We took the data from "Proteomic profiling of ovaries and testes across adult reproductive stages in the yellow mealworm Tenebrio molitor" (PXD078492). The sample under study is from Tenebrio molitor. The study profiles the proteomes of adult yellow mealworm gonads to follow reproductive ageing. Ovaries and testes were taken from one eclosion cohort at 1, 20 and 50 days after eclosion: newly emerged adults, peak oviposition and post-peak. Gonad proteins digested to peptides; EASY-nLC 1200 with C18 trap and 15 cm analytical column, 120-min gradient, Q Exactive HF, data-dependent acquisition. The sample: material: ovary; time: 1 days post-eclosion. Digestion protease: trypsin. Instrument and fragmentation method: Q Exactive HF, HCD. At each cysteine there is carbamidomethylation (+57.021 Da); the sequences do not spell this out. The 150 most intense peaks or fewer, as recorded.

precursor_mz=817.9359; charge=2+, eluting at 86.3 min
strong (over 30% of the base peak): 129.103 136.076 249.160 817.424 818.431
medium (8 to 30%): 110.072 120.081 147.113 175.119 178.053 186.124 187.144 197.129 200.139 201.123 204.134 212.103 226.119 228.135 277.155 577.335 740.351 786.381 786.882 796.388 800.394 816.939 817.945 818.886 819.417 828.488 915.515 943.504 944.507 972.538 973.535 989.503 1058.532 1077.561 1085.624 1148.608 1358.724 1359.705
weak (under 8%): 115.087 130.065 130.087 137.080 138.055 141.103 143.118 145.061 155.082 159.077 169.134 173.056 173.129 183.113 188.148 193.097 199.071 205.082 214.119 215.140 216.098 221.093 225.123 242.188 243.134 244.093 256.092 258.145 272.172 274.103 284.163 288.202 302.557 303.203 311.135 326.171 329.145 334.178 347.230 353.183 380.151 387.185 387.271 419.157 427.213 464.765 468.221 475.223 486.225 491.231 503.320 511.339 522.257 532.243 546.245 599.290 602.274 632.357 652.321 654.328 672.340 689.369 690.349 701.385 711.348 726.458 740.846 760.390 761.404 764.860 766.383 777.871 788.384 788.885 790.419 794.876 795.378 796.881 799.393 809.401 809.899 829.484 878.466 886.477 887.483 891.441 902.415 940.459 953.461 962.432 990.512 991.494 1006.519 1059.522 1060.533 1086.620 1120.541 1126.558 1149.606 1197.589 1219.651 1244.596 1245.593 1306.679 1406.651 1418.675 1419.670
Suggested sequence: unknown
Observed mass: 1633.857 Da